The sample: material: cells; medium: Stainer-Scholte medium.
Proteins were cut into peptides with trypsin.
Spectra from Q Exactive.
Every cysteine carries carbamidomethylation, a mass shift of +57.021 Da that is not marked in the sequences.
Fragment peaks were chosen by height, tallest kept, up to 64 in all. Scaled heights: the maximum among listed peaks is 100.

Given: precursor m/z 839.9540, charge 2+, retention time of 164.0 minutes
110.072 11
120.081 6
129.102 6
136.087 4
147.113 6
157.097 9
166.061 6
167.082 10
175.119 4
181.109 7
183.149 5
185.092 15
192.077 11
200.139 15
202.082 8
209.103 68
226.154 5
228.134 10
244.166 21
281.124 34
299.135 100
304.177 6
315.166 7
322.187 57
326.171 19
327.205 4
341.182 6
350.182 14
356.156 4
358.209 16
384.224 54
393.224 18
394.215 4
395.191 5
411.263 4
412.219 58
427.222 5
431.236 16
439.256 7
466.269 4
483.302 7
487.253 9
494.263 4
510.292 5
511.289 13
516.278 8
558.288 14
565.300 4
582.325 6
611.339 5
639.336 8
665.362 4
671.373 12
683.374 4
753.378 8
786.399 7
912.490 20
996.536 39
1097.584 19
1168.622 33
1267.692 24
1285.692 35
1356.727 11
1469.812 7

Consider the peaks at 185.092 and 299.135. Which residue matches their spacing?
For a gap of 114.043, the match is asparagine (N), with residue mass 114.043.

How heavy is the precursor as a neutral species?
Applying (m/z − 1.00728) × 2 yields 1677.893 Da.

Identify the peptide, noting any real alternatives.
PSNIVATPIDIAENPK
ID confidence: 99%
Could also be: none

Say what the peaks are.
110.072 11 unassigned
120.081 6 unassigned
129.102 6 y1-H2O
136.087 4 unassigned
147.113 6 y1
157.097 9 a2
166.061 6 unassigned
167.082 10 b2-H2O
175.119 4 unassigned
181.109 7 unassigned
183.149 5 unassigned
185.092 15 b2
192.077 11 unassigned
200.139 15 int NI-CO
202.082 8 int SN
209.103 68 unassigned
226.154 5 y2-H2O
228.134 10 int NI
244.166 21 y2
281.124 34 b3-H2O
299.135 100 b3
304.177 6 unassigned
315.166 7 int SNI
322.187 57 unassigned
326.171 19 int PID
327.205 4 int NIV
341.182 6 y3-NH3
350.182 14 unassigned
356.156 4 unassigned
358.209 16 y3
384.224 54 a4
393.224 18 unassigned
394.215 4 unassigned
395.191 5 b4-NH3
411.263 4 unassigned
412.219 58 b4
427.222 5 int TPID
431.236 16 unassigned
439.256 7 int PIDI
466.269 4 unassigned
483.302 7 unassigned
487.253 9 y4
494.263 4 b5-NH3
510.292 5 int PIDIA
511.289 13 b5
516.278 8 unassigned
558.288 14 y5
565.300 4 b6-NH3
582.325 6 b6
611.339 5 unassigned
639.336 8 int PIDIAE
665.362 4 b7-H2O
671.373 12 y6
683.374 4 b7
753.378 8 unassigned
786.399 7 y7
912.490 20 unassigned
996.536 39 y9
1097.584 19 y10
1168.622 33 y11
1267.692 24 y12
1285.692 35 unassigned
1356.727 11 unassigned
1469.812 7 unassigned

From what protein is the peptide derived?
Lipoprotein, YaeC family (L490_4343, A0ABR4RLN1), residues 151 to 166.